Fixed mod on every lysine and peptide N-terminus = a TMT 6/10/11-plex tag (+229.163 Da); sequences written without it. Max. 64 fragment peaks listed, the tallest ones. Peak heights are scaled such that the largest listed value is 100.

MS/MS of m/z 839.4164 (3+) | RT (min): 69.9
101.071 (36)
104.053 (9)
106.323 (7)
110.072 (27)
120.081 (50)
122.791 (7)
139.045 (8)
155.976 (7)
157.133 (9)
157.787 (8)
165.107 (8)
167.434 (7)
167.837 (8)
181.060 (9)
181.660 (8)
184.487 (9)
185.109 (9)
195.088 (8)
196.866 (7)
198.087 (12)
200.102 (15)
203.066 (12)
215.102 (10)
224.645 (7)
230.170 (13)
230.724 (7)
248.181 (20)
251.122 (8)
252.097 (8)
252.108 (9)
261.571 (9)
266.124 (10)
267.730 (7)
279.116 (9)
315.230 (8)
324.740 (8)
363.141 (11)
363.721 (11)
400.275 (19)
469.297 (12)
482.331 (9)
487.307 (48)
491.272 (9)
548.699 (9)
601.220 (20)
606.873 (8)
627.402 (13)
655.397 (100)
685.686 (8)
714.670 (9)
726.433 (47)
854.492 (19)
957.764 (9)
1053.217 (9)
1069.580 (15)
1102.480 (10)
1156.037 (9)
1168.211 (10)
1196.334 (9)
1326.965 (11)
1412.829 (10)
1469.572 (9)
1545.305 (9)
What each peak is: 101.071 -> Imm-Q, 104.053 -> Imm-M, 110.072 -> Imm-H, 120.081 -> Imm-F, 195.088 -> int. HG, 200.102 -> int. AQ, 203.066 -> int. SD, 230.170 -> whole tag, 251.122 -> int. FM-CO, 252.108 -> int. NH, 266.124 -> int. HGA, 279.116 -> int. FM, 400.275 -> b2, 469.297 -> b3-H2O, 487.307 -> b3, 491.272 -> int. IFMV, 601.220 -> y6, 627.402 -> a5, 655.397 -> b5, 726.433 -> b6, 854.492 -> b7, 1069.580 -> b10
Candidate: VASPAAQSGAIFMVIENHGASDD
Chance of being right: 90%
Modified residues: only the fixed ones | Calculated monoisotopic mass: 2515.2216 Da | Precursor error: +2.3 ppm | Cleavages seen: 7 of 22 | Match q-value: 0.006 | Protein's organism: Cereibacter sphaeroides | Cleavage: one end was not made by the enzyme

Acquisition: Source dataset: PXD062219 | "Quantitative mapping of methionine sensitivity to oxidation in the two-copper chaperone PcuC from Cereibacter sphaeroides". The sample was obtained from Cereibacter sphaeroides. Purified PcuC oxidised with H2 18O2 or oxaziridine probe, trypsin/Lys-C digested, TMT 6-plex labelled and pooled, desalted; nano-LC C18 (PepMap) gradient, Q Exactive Plus DDA Top10. Sample details: material: purified recombinant protein (PcuC). Digest: trypsin.